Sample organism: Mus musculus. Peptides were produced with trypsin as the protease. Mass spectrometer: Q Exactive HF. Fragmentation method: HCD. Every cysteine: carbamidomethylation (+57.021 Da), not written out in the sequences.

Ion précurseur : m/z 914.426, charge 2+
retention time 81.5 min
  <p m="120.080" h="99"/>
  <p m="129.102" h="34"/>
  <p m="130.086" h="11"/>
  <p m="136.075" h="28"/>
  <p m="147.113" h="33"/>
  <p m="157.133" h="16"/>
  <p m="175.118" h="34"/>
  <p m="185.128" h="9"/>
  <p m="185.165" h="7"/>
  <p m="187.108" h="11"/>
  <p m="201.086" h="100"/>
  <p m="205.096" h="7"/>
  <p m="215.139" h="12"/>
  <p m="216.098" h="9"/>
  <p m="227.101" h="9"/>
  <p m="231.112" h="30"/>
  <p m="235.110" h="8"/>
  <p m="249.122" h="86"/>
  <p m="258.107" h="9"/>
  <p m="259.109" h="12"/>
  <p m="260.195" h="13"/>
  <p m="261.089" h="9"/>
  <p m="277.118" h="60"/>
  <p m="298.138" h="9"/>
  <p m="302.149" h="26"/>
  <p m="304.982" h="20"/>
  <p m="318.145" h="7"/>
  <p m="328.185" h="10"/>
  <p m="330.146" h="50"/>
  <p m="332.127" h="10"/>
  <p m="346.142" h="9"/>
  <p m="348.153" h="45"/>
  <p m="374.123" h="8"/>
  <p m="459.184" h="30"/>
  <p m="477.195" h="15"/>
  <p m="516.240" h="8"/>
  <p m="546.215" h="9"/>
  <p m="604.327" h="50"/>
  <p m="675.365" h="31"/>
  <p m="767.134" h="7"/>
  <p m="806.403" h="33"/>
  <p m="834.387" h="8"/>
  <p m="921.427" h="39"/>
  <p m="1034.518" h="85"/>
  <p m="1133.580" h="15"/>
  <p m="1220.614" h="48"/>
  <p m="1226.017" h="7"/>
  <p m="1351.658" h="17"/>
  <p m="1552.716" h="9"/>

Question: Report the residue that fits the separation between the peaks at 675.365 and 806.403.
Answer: A residue mass of 131.040, that of methionine (M), matches the observed gap of 131.038.

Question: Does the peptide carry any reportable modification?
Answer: Modifications to report: none.

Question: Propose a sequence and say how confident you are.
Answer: EFAEMSVLDMASQELK
Confidence in the match: 99%
Close rivals: n/a

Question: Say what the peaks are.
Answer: 120.08 is F immonium, 129.10 is y1-18, 130.09 is y1-17, 147.11 is y1, 187.11 is internal-SV, 201.09 is internal-AE, 216.10 is internal-SQ, 249.12 is a2, 258.11 is internal-QE, 259.11 is b2-18, 260.20 is y2, 261.09 is internal-EM, 277.12 is b2, 318.15 is internal-MSV, 328.19 is internal-VLD, 330.15 is b3-18, 332.13 is internal-AEM, 348.15 is b3, 459.18 is b4-18, 477.20 is b4, 604.33 is y5, 675.37 is y6, 806.40 is y7, 921.43 is y8, 1034.52 is y9, 1133.58 is y10, 1220.61 is y11, 1351.66 is y12

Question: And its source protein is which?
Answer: Transcription elongation factor A N-terminal and central domain-containing protein (Tceanc, Q3US16), residues 261 to 276.